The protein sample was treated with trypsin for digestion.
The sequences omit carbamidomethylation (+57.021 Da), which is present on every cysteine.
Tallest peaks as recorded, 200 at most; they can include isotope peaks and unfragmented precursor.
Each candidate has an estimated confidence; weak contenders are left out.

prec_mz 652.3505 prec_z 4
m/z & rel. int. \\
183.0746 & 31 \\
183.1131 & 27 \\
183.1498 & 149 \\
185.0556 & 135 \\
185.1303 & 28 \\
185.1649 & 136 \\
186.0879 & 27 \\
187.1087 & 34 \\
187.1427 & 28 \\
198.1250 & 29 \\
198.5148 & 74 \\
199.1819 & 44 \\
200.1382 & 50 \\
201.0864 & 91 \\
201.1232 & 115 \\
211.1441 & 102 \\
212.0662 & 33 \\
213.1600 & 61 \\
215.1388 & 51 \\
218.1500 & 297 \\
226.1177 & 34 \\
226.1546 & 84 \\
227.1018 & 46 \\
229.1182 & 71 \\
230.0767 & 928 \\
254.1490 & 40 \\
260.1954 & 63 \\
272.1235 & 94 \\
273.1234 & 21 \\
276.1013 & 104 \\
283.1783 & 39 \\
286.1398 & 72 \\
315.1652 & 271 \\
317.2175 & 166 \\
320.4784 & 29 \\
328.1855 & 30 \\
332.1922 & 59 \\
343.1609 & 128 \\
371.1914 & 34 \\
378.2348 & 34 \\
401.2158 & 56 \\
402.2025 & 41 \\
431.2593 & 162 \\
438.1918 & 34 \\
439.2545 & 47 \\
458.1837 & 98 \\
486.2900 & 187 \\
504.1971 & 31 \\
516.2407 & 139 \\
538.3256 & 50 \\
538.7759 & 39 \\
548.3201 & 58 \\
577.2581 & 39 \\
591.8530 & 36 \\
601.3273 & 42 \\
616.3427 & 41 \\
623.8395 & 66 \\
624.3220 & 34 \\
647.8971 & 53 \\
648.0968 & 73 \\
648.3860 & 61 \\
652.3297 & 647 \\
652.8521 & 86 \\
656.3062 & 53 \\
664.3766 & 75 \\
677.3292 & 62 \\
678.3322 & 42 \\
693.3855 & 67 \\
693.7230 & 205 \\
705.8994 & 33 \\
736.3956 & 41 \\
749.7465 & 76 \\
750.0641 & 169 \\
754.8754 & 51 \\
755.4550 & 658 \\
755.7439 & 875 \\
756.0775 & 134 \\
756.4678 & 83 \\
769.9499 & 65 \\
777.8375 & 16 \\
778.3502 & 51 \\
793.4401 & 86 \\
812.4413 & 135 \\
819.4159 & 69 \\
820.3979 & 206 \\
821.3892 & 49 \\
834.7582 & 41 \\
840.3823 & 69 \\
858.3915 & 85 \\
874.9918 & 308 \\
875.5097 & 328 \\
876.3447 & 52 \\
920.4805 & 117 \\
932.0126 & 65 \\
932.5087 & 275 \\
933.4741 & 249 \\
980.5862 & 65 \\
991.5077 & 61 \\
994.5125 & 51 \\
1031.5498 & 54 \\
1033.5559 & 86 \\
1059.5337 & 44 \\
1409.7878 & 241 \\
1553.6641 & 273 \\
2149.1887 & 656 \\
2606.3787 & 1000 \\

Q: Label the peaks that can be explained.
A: 2606.3787 p, 230.0767 b3, 755.4550 y7, 2149.1887 y21, 874.9918 y17^2, 218.1500 y2, 315.1652 a4, 1409.7878 y14, 317.2175 y3, 343.1609 b4, 201.1232 y2-NH3, 458.1837 b5, 858.3915 b9, 664.3766 y19^3, 648.0968 p-NH3^4, 286.1398 GLD internal, 840.3823 b9-H2O, 693.3855 y20^3, 932.0126 y18^2, 401.2158 ASKN internal, 1031.5498 b21^2, 647.8971 y13^2, 200.1382 y2-H2O, 439.2545 PLVE internal, 378.2348 y7^2, 212.0662 b3-H2O, 328.1855 VEV internal

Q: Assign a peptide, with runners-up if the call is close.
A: DGGLDASKNPNKDLGSGPKPLVEVAK (confidence 99%)

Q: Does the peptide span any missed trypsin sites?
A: The sequence shows 2: after K8 and K12.

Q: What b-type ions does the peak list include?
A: b3, b4, b5, b9 and b21.